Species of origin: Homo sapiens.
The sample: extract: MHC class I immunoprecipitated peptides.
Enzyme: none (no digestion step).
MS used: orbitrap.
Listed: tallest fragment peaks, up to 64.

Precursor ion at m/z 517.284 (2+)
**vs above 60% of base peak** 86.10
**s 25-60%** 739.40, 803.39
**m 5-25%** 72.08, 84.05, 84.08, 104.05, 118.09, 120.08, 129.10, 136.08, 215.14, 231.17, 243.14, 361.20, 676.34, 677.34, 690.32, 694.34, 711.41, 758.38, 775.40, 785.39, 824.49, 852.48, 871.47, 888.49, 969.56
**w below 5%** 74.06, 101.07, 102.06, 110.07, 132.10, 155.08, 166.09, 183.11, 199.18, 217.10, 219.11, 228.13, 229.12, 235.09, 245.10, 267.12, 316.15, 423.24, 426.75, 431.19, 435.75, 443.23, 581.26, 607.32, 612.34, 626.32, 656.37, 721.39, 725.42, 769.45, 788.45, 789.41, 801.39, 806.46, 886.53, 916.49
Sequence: M[+15.9949]PSKTELIV
Posterior probability: 0.95
Formula: C45H80N10O15S
Theoretical neutral mass: 1032.5525 Da
Share of listed intensity explained: 63%
Backbone bonds with an ion: 5 of 8
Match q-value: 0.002
Organism: Homo sapiens
Precursor neutral mass: 1032.553 Da
Residues the ladder does not order: S3-E6
Peak identities:
T immonium	74.06
E-H2O immonium	84.05
K-NH3 immonium	84.08
L/I immonium	86.10
E immonium	102.06
M immonium	104.05
y1	118.09
int EL-CO	215.14
a2	217.10
y2	231.17
int EL	243.14
b2	245.10
b6-CH4SO	626.32
int PSKTEL	656.37
b6	690.32
b7-CH4SO	739.40
a7	775.40
b7-H2O	785.39
b7	803.39
b8-CH4SO	852.48
y8	886.53
a8	888.49
b8	916.49